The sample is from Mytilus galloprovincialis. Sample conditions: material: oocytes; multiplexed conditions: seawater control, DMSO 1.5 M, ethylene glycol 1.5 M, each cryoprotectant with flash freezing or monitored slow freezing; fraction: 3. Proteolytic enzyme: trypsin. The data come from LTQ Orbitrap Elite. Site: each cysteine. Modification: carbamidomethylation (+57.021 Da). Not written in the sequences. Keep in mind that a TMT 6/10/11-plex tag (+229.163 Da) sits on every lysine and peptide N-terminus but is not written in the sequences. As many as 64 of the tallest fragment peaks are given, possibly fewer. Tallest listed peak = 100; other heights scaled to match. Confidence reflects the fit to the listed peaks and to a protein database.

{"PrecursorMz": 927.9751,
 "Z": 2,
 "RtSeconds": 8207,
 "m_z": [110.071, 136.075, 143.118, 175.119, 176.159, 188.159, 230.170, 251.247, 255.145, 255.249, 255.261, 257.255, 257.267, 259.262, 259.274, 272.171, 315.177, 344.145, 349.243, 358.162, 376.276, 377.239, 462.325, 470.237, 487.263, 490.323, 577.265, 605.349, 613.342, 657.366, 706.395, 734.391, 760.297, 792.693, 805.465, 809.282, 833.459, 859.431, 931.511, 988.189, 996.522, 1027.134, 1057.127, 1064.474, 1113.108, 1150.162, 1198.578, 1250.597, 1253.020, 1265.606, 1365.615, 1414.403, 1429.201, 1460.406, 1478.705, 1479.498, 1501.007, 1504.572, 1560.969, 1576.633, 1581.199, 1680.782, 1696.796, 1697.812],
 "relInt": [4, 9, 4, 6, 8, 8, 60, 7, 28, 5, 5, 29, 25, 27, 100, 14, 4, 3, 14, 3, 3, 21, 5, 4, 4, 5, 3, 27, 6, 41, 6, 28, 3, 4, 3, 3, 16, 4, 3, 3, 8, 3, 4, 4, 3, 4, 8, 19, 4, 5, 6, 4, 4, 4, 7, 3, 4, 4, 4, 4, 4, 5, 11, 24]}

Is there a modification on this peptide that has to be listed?
No.

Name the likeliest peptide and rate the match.
1) FIDEVYSDGINTPR	confident, 99%

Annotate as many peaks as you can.
whole tag 230.170
y6 657.366
y2-NH3 255.145
b4 734.391
b3 605.349
b1 377.239
y11 1250.597
b5 833.459
a1 349.243
y2 272.171
imm Y 136.075
b8 1198.578
b6 996.522
y13 1478.705
y1 175.119
y12 1365.615
a4 706.395
b2 490.323
a2 462.325
y4 487.263
y8 859.431
y4-NH3 470.237
a5 805.465
int(IDE) 358.162
int(DEV) 344.145

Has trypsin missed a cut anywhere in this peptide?
Count: 0.

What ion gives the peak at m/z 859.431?
The ion y8 accounts for m/z 859.431: the last 8 residues (SDGINTPR), charge 1+.